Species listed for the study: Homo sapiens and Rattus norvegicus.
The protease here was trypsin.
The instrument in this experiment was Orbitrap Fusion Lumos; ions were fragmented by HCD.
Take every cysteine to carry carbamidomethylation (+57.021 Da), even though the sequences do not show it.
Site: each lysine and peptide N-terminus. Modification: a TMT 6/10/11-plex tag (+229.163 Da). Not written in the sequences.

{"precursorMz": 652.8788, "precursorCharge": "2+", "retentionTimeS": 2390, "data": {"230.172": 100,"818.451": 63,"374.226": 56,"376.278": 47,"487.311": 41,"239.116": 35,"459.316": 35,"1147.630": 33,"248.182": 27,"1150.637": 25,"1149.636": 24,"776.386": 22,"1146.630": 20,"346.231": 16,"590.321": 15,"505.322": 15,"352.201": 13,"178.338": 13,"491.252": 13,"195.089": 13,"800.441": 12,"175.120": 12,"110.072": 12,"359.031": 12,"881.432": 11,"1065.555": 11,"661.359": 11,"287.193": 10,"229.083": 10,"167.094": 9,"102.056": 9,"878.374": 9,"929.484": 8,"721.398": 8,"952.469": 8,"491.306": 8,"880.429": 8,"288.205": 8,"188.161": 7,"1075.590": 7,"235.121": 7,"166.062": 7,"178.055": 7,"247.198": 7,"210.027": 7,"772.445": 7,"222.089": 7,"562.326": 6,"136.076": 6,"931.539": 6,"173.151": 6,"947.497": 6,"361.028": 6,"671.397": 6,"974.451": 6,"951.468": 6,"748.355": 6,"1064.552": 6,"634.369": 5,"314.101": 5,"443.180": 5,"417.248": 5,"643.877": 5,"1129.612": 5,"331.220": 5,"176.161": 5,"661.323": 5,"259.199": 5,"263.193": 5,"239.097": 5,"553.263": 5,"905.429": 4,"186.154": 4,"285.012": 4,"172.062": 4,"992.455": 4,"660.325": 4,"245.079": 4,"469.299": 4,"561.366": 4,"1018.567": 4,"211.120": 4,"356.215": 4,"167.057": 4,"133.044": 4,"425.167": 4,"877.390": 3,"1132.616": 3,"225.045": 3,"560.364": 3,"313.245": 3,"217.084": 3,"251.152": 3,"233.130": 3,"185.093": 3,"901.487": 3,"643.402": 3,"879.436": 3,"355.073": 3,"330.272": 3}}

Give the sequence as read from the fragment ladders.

With a charge of 2+, the precursor at m/z 652.8788 amounts to 1303.743 Da as a neutral molecule.

y ions read from the C-terminal end; the starting point is water plus a proton (19.018):
y1 376.278: +357.260 = K(+229.16)
y2 505.322: +129.044 = E
y3 634.369: +129.047 = E
y4 721.398: +87.029 = S
y5 818.451: +97.053 = P
y6 931.539: +113.088 = L/I
y7 1018.567: +87.028 = S
Last y ion to whole peptide (MH+): 286.18 = G with the terminal +229.16

b ions: N-terminus first, starting mass one proton (1.007):
b1 287.193: +286.186 = G with the terminal +229.16
b2 374.226: +87.033 = S
b3 487.311: +113.085 = L/I
b5 671.397: +184.086 = maybe P + S; order not shown
b6 800.441: +129.044 = E
b7 929.484: +129.043 = E
MH+ less water exceeds the last b ion by 357.26, corresponding to K(+229.16)

The assignment is GSLPSEEK, and calculation gives its mass as 1303.739 Da. The mass differences alone cannot distinguish L from I.

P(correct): 99%
Marked peaks: 102.056 imm E; 230.172 cleaved tag; 259.199 a1+; 287.193 b1+; 346.231 a2+; 352.201 y4-H2O++; 356.215 b2-H2O+; 374.226 b2+; 376.278 y1+; 443.180 internal-PSEE; 459.316 a3+; 469.299 b3-H2O+; 487.311 b3+; 505.322 y2+; 634.369 y3+; 643.402 a5+; 643.877 precursor-H2O++; 671.397 b5+; 721.398 y4+; 772.445 a6+; 800.441 b6+; 818.451 y5+; 901.487 a7+; 929.484 b7+; 931.539 y6+; 1018.567 y7+